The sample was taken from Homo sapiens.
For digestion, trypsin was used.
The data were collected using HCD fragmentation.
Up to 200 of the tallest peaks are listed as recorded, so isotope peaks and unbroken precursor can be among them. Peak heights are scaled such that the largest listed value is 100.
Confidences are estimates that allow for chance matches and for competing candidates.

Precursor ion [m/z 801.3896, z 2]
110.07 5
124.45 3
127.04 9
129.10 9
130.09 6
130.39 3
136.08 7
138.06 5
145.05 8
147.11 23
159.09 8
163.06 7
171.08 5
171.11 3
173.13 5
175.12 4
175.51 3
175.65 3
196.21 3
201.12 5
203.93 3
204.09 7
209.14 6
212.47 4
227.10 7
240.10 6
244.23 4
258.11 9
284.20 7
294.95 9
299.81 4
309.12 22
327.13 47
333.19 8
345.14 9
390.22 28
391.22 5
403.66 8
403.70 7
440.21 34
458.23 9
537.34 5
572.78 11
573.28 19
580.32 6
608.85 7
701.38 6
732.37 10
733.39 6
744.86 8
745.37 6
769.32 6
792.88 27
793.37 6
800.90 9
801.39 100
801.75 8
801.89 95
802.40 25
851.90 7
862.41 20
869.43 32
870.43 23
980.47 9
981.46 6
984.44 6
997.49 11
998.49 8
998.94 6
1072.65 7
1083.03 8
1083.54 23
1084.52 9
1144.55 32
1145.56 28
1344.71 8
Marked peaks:
  147.11 y1
  333.19 y2
  390.22 y3
  732.37 y6
  869.43 y7
  997.49 y8
  1144.55 y9
  572.78 y9++
  744.86 y13++
  171.08 b2
  258.11 b3
  345.14 b4
  458.23 b5
  984.44 b9
  1083.54 b10
  129.10 y1-H2O
  130.09 y1-NH3
  980.47 y8-NH3
  240.10 b3-H2O
  327.13 b4-H2O
  440.21 b5-H2O
  792.88 precursor-NH3++
  801.39 precursor++
  173.13 int SI-CO
  201.12 int SI
  110.07 Imm-H
  159.09 Imm-W
  391.22 y3 isotope
  745.37 y13++ isotope
  801.89 precursor++ isotope
  802.40 precursor++ 2nd isotope
  870.43 y7 isotope
Proposed sequence: [Acetyl]-AGSSIFQHNVEGWK
Probability correct: 99%
Precursor error: +0.8 ppm
Share of listed intensity explained: 66%
Bonds covered: 13 of 13
Protein match: CMP-N-acetylneuraminate-poly-alpha-2,8-sialyltransferase (ST8SIA4, Q92187)
Protein positions: 59-72
Organism: Homo sapiens
Order taken from the database: none